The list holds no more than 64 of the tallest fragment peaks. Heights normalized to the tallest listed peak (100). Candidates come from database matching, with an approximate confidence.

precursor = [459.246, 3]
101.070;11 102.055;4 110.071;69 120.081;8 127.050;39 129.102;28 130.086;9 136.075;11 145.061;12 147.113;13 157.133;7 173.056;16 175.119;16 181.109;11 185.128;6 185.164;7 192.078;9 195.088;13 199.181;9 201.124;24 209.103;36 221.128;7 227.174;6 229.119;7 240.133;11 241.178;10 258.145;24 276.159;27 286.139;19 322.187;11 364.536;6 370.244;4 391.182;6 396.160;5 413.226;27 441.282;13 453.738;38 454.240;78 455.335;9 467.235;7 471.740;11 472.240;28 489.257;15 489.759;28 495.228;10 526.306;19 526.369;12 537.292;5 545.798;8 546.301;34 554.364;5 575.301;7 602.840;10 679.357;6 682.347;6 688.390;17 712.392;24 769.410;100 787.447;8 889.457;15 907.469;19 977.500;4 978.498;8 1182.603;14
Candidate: GDILAHGWLHTR
Posterior probability: 99%
Formula: C62H94N20O16
Share of listed intensity explained: 37%
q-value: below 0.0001
Taxon: Sordaria macrospora
Observed mass: 1374.716 Da
Labelled peaks: y(6) (769.410); imm. H (110.071); y(7)++ (453.738); y(3) (413.226); a(3) (258.145); y(5) (712.392); y(4) (526.306); b(3) (286.139); b(2) (173.056); y(1) (175.119); y(8)++ (489.257); a(2) (145.061); internal LAH (322.187); y(9)++ (545.798); y(8) (977.500)
Probably mixed in: IKQLAVGSNHVLALDEK (4+), giving y(1) (147.113); b(3) (370.244); y(3) (391.182); b(5) (554.364); y(5) (575.301); y(6) (688.390); y(11) (1182.603)

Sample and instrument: The analysed material came from Sordaria macrospora. The sample: strain: R19027 (wild type); genotype: wild type; genome: PRJNA391581; material: mycelium; time: 7 days; medium: BMM liquid medium; method: trypsin digestion, pH 8. Proteins were proteolysed with trypsin.